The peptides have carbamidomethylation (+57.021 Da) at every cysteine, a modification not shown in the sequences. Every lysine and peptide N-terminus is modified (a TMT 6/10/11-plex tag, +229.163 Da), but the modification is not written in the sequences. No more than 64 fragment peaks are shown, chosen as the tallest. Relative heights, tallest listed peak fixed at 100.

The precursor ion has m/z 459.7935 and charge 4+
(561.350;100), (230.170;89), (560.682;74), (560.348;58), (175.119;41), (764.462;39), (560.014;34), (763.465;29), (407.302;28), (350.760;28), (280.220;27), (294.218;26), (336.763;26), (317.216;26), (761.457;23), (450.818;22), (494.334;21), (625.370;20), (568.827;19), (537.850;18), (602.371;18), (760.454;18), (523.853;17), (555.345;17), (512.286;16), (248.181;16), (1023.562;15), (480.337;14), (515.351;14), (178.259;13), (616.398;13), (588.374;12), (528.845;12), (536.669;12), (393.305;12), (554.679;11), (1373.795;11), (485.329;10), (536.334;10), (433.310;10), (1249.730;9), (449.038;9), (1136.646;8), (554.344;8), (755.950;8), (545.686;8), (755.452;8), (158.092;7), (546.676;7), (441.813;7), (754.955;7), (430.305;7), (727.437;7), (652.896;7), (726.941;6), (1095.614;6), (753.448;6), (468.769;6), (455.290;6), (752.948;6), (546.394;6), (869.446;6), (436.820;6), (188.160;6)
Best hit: KLLSSSETKR
Estimated confidence: 99%
Monoisotopic mass: 1835.1449 Da | Mass error: +0.0 ppm | Explained intensity: 41% | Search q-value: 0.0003 | Precursor neutral mass: 1835.145 Da | Residues the ladder does not order: none
Assigned peaks: y1 175.119, y3^2 317.216, y6^2 468.769, y7 1023.562, y7^2 512.286, y8 1136.646, y8^2 568.827, y9 1249.730, y9^2 625.370, b1^2 294.218, b2^2 350.760, b3^2 407.302, b4^2 450.818, b5^2 494.334, b6^2 537.850, b7^2 602.371, b8^2 652.896, y1-17 158.092, y2-17 515.351, y3-17 616.398, b4-18^2 441.813, b5-18^2 485.329, b6-18^2 528.845, precursor-18^4 455.290, whole tag 230.170

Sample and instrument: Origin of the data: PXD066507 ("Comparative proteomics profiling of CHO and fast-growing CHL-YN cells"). The sample under study is from Cricetulus griseus. Sample conditions: tmt channels: CHO-K1-IgG cells, CHL-YN-IgG cells, lung tissue (triplicates); fraction: 23. The digestion used trypsin. Instrument: Orbitrap Fusion Lumos, HCD.